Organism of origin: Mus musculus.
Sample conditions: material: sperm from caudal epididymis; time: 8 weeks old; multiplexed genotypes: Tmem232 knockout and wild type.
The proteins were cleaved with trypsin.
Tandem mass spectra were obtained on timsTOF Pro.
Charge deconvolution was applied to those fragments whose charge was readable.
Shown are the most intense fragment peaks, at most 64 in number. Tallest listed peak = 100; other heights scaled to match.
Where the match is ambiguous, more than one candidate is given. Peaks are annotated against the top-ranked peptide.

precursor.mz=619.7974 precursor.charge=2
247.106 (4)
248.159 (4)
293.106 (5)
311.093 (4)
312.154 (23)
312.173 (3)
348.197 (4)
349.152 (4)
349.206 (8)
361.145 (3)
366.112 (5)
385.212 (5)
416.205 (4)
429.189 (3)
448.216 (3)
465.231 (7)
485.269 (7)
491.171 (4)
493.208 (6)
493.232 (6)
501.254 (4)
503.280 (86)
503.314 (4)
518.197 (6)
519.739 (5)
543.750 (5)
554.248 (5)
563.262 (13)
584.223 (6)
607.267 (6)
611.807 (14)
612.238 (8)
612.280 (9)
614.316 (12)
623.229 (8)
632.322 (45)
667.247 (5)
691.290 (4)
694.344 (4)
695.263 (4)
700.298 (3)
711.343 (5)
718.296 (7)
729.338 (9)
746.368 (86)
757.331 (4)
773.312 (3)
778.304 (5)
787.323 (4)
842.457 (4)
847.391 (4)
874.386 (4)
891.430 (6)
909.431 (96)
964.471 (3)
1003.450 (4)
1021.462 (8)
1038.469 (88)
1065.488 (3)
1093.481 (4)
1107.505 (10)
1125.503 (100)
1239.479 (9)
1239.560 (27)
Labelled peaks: y2 248.159, b3-H2O 312.154, y3 349.206, a4 465.231, y5-H2O 485.269, b4 493.232, y5 503.280, y9²⁺ 519.739, y10-H2O²⁺ 554.248, b5 607.267, y6-H2O 614.316, y6 632.322, b6-H2O 718.296, y7-NH3 729.338, y7 746.368, y8 909.431, y9 1038.469, y10-H2O 1107.505, y10 1125.503
Rank 1: LSEYNEPGTTK [99%]
Elemental formula: C53H83N13O21
Explained intensity: 71%
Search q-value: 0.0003
Protein: Ly6/PLAUR domain containing 10 (Lypd10, Q810N3)
Order not shown by the fragments: P7-G8, T10-K11